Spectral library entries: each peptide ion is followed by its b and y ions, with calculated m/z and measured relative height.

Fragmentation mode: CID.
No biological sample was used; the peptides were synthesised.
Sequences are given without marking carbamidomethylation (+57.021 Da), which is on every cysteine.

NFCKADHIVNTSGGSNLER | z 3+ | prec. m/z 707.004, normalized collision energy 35
209.126[1%] "y3++"; 262.119[13%] "b2"; 266.148[1%] "y4++"; 275.626[1%] "b4++"; 304.162[3%] "y2"; 338.175[1%] "y6++"; 410.201[1%] "y8++"; 417.246[3%] "y3"; 422.149[10%] "b3"; 437.187[35%] "b7++"
460.725[2%] "y9++"; 493.729[60%] "b8++"; 517.747[3%] "y10++"; 531.289[5%] "y4"; 543.263[60%] "b9++"; 567.281[4%] "y11++"; 600.285[25%] "b10++"; 618.321[10%] "y5"; 621.281[4%] "b5"; 623.823[8%] "y12++"
650.809[37%] "b11++"; 675.342[30%] "y6"; 692.352[14%] "y13++"; 694.325[51%] "b12++"; 722.836[11%] "b13++"; 732.363[97%] "y7"; 736.308[10%] "b6"; 749.866[5%] "y14++"; 751.346[8%] "b14++"; 785.384[12%] "y15++"
794.862[3%] "b15++"; 819.396[84%] "y8"; 849.432[15%] "y16++"; 851.884[1%] "b16++"; 873.367[28%] "b7"; 920.443[68%] "y9"; 972.947[14%] "b18++"; 986.451[17%] "b8"; 1002.981[1%] "y18++"; 1034.486[100%] "y10"
1085.520[13%] "b9"; 1133.555[47%] "y11"; 1199.563[1%] "b10"; 1246.639[4%] "y12"; 1300.610[1%] "b11"; 1383.698[1%] "y13"; 1387.642[1%] "b12"; 1501.685[1%] "b14"

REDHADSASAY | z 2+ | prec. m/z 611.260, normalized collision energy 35
182.081[5%] "y1"; 253.118[8%] "y2"; 286.151[2%] "b2"; 340.150[7%] "y3"; 362.654[2%] "b6++"; 401.178[10%] "b3"; 406.170[14%] "b7++"; 411.175[3%] "y8++"; 411.187[3%] "y4"; 441.689[38%] "b8++"
485.205[100%] "b9++"; 498.219[18%] "y5"; 520.723[81%] "b10++"; 533.210[4%] "y10++"; 538.237[14%] "b4"; 684.284[5%] "y7"; 724.301[23%] "b6"; 811.333[9%] "b7"; 821.342[5%] "y8"; 882.370[44%] "b8"
936.369[3%] "y9"; 969.402[15%] "b9"; 1040.439[9%] "b10"

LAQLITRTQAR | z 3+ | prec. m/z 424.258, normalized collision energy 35
175.119[1%] "y1"; 185.128[10%] "b2"; 238.135[1%] "y4++"; 246.156[1%] "y2"; 313.187[6%] "b3"; 316.185[3%] "y5++"; 366.709[10%] "y6++"; 374.215[1%] "y3"; 398.756[4%] "b7++"; 426.271[1%] "b4"
449.279[1%] "b8++"; 475.262[2%] "y4"; 479.793[22%] "y8++"; 513.309[1%] "b9++"; 539.355[2%] "b5"; 543.823[100%] "y9++"; 579.341[15%] "y10++"; 631.363[1%] "y5"; 640.403[1%] "b6"; 732.411[1%] "y6"
796.504[1%] "b7"; 845.495[1%] "y7"; 897.552[1%] "b8"; 1025.610[1%] "b9"

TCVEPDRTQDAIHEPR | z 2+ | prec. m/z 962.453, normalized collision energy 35
272.172[2%] "y2"; 361.154[7%] "b3"; 401.214[11%] "y3"; 480.216[9%] "b8++"; 483.244[3%] "y8++"; 490.197[9%] "b4"; 538.273[7%] "y4"; 544.245[4%] "b9++"; 587.249[14%] "b5"; 601.759[14%] "b10++"
611.818[3%] "y10++"; 637.278[4%] "b11++"; 651.357[8%] "y5"; 669.331[55%] "y11++"; 693.820[6%] "b12++"; 702.276[100%] "b6"; 722.394[12%] "y6"; 762.349[13%] "b13++"; 782.379[12%] "y13++"; 826.870[15%] "b14++"
858.377[6%] "b7"; 875.397[34%] "b15++"; 965.480[1%] "y8"; 1066.528[2%] "y9"; 1087.484[1%] "b9"; 1202.511[5%] "b10"; 1222.629[24%] "y10"; 1273.548[6%] "b11"; 1337.656[3%] "y11"; 1434.708[19%] "y12"
1523.691[6%] "b13"; 1563.751[2%] "y13"; 1662.819[1%] "y14"; 1749.786[10%] "b15"

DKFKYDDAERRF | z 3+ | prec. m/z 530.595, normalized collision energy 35
166.086[3%] "y1"; 196.102[1%] "b3++"; 239.648[9%] "y3++"; 244.129[4%] "b2"; 304.169[1%] "y4++"; 322.187[1%] "y2"; 339.688[44%] "y5++"; 341.682[1%] "b5++"; 391.198[5%] "b3"; 397.201[39%] "y6++"
399.195[1%] "b6++"; 454.715[2%] "y7++"; 456.709[1%] "b7++"; 478.288[2%] "y3"; 492.227[100%] "b8++"; 519.293[33%] "b4"; 536.246[4%] "y8++"; 600.294[41%] "y9++"; 634.799[1%] "b10++"; 673.828[75%] "y10++"
678.368[2%] "y5"; 682.356[1%] "b5"; 712.849[1%] "b11++"; 737.875[1%] "y11++"; 793.395[1%] "y6"; 797.383[9%] "b6"; 912.410[8%] "b7"; 983.447[1%] "b8"; 1112.490[1%] "b9"

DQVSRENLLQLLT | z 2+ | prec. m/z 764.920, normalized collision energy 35
233.150[1%] "y2"; 244.093[1%] "b2"; 343.161[1%] "b3"; 346.234[2%] "y3"; 358.172[1%] "b6++"; 415.194[1%] "b7++"; 430.193[1%] "b4"; 474.292[7%] "y4"; 528.278[2%] "b9++"; 550.327[1%] "y9++"
586.294[1%] "b5"; 587.376[5%] "y5"; 592.307[17%] "b10++"; 593.843[1%] "y10++"; 643.377[1%] "y11++"; 648.849[57%] "b11++"; 700.460[2%] "y6"; 705.391[100%] "b12++"; 707.407[3%] "y12++"; 715.337[2%] "b6"
814.503[1%] "y7"; 829.380[2%] "b7"; 942.464[10%] "b8"; 943.546[4%] "y8"; 1055.548[18%] "b9"; 1099.647[1%] "y9"; 1183.607[13%] "b10"; 1186.679[1%] "y10"; 1285.747[1%] "y11"; 1296.691[5%] "b11"
1409.775[1%] "b12"; 1413.806[1%] "y12"

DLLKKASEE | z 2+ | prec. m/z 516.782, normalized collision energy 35
148.060[2%] "y1"; 229.118[37%] "b2"; 277.103[3%] "y2"; 282.137[1%] "y5++"; 335.218[1%] "b6++"; 342.202[8%] "b3"; 346.185[5%] "y6++"; 364.135[4%] "y3"; 378.734[1%] "b7++"; 402.727[75%] "y7++"
435.172[3%] "y4"; 443.256[9%] "b8++"; 459.269[100%] "y8++"; 470.297[1%] "b4"; 563.267[47%] "y5"; 598.392[6%] "b5"; 669.429[12%] "b6"; 691.362[89%] "y6"; 756.461[8%] "b7"; 804.446[59%] "y7"
885.504[9%] "b8"; 917.530[1%] "y8"